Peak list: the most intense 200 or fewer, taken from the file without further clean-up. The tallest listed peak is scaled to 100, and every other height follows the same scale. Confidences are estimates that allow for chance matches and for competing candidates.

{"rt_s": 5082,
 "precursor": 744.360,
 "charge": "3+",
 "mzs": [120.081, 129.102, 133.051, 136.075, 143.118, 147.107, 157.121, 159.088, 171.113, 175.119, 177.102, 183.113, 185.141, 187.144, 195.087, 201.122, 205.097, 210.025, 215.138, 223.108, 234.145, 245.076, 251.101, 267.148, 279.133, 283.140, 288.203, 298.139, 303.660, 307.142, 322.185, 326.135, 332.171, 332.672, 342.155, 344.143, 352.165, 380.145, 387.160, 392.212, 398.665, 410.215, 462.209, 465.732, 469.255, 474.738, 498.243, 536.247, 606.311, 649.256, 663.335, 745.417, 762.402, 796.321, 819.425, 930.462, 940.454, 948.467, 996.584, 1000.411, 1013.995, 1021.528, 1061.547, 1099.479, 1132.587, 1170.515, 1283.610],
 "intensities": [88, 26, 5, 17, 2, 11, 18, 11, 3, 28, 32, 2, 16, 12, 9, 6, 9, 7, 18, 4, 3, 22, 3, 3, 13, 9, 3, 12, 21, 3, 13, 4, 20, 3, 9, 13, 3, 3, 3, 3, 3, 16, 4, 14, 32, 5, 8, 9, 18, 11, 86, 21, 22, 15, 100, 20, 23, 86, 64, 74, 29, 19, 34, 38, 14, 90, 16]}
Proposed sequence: GFFFDRDDVALEGVGHFFR (high)
Modifications: none
Calculated monoisotopic mass: 2230.0596 Da
Peptide ends: one end was not made by the enzyme
Ion assignments:
819.425: y7
1170.515: b10
120.081: immonium F
948.467: y8
663.335: y5
1000.411: b8
1099.479: b9
1061.547: y9
177.102: a2
469.255: y3
1013.995: y17++
175.119: y1
940.454: y16++
762.402: y6
303.660: y4++
930.462: y8-H2O
332.171: y5++
606.311: y4
410.215: y7++
1283.610: b11
1132.587: y10
465.732: y8-H2O++
322.185: y2
342.155: internal-GHF
205.097: b2
195.087: internal-GH
474.738: y8++
352.165: b3
387.160: internal-DRD
171.113: internal-VA
332.672: y5++ isotope
143.118: internal-VA-CO

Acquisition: Material from Mus musculus was analysed. Sample conditions: material: neural stem cell line from fetal forebrain. Digested with trypsin. Run on Q Exactive.